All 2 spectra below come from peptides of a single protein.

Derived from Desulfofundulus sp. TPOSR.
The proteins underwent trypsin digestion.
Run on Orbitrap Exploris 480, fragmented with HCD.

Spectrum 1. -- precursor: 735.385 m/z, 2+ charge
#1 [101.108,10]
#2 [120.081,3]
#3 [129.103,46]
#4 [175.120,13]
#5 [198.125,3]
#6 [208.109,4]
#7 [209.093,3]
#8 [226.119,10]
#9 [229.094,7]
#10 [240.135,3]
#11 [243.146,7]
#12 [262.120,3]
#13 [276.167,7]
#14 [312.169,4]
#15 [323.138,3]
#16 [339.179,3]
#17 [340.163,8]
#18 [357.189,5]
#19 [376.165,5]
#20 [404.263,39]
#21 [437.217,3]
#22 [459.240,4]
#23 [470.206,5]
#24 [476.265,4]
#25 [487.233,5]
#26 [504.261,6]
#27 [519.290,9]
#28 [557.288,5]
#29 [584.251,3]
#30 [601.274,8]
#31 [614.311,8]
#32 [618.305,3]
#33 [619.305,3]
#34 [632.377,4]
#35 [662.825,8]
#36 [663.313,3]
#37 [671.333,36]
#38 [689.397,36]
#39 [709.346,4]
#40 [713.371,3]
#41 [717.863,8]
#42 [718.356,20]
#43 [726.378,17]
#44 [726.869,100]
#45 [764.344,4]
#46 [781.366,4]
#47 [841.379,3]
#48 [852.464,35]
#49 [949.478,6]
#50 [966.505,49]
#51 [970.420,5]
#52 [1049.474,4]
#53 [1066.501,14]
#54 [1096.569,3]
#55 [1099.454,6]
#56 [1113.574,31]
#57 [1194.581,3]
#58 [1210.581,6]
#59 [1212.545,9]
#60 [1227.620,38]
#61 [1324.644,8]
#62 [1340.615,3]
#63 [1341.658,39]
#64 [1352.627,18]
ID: KNNFNYGLDKTR (99%)
Interpreted peaks: 175.120: y1; 276.167: y2; 404.263: y3; 519.290: y4; 632.377: y5; 689.397: y6; 852.464: y7; 966.505: y8; 1113.574: y9; 557.288: y9²⁺; 1227.620: y10; 614.311: y10²⁺; 1341.658: y11; 671.333: y11²⁺; 243.146: b2; 357.189: b3; 504.261: b4; 618.305: b5; 781.366: b6; 1066.501: b9; 949.478: y8-NH3; 1210.581: y10-NH3; 1324.644: y11-NH3; 662.825: y11-NH3²⁺; 226.119: b2-NH3; 339.179: b3-H2O; 340.163: b3-NH3; 487.233: b4-NH3; 601.274: b5-NH3; 764.344: b6-NH3; 1049.474: b9-NH3; 101.108: a1; 476.265: a4; 726.378: p-H2O²⁺; 726.869: p-NH3²⁺; 229.094: int. NN; 262.120: int. NF; 376.165: int. NNF; 120.081: F immonium

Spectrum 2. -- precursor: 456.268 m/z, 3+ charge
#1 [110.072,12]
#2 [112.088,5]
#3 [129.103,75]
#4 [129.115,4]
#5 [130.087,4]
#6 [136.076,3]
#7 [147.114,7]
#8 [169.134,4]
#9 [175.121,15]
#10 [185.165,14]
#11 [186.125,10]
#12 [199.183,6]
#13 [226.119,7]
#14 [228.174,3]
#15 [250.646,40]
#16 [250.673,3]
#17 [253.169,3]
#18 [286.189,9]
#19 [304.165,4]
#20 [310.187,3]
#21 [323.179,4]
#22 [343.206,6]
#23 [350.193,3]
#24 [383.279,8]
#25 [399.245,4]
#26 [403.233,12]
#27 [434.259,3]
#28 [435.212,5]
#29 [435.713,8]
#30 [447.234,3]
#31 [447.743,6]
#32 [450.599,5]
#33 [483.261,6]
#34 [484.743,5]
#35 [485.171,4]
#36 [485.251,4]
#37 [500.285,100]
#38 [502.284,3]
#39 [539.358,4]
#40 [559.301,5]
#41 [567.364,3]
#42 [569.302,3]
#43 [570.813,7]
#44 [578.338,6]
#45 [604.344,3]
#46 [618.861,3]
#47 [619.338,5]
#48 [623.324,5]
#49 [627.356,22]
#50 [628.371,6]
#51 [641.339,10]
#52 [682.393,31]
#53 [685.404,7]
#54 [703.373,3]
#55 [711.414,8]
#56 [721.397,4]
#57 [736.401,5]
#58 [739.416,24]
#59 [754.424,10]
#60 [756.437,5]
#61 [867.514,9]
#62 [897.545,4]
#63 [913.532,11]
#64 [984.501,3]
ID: ILRPSDGKPVER (99%)
Interpreted peaks: 175.121: y1; 304.165: y2; 403.233: y3; 500.285: y4; 250.646: y4²⁺; 685.404: y6; 343.206: y6²⁺; 570.813: y10²⁺; 627.356: y11²⁺; 383.279: b3; 567.364: b5; 682.393: b6; 739.416: b7; 867.514: b8; 434.259: b8²⁺; 483.261: y4-NH3; 721.397: b7-H2O; 199.183: a2; 186.125: int. GK; 112.088: R-NH3 immonium; 129.115: R immonium

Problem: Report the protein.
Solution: Quinone-modifying oxidoreductase subunit QmoA (SAMN02745219_03059, A0A1M6L541, Desulfofundulus thermosubterraneus).

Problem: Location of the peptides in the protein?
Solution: KNNFNYGLDKTR (120-131), ILRPSDGKPVER (228-239).

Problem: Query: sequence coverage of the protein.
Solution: In residues: 24 of 413, or 6%.